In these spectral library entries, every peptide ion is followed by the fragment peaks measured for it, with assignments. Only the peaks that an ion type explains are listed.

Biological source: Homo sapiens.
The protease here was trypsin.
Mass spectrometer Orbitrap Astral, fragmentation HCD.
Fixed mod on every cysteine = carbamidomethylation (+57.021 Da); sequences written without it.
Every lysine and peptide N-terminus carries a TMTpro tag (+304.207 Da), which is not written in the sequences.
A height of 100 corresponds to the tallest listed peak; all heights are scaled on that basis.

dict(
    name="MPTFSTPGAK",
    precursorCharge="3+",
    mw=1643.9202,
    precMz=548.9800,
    peakList=[(120.08, 76, "immonium F"), (155.08, 17, "internal PG"), (171.11, 5, "internal PT-CO"), (181.10, 5, "internal PT-H2O"), (199.11, 5, "internal PT"), (226.12, 8, "internal PGA"), (305.21, 18, "intact tag"), (338.72, 38, "y4^2"), (408.26, 14, "a1"), (436.25, 100, "b1"), (451.32, 28, "y1"), (522.35, 23, "y2"), (542.98, 6, "precursor-H2O^3"), (579.38, 69, "y3"), (606.36, 4, "a3"), (616.34, 30, "b3-H2O"), (634.35, 53, "b3"), (676.43, 73, "y4"), (753.43, 6, "a4"), (763.41, 4, "b4-H2O"), (781.42, 10, "b4"), (850.44, 21, "b5-H2O"), (868.46, 4, "b5"), (941.50, 3, "a6"), (951.49, 6, "b6-H2O"), (969.50, 25, "b6")]
)
How sure: 99%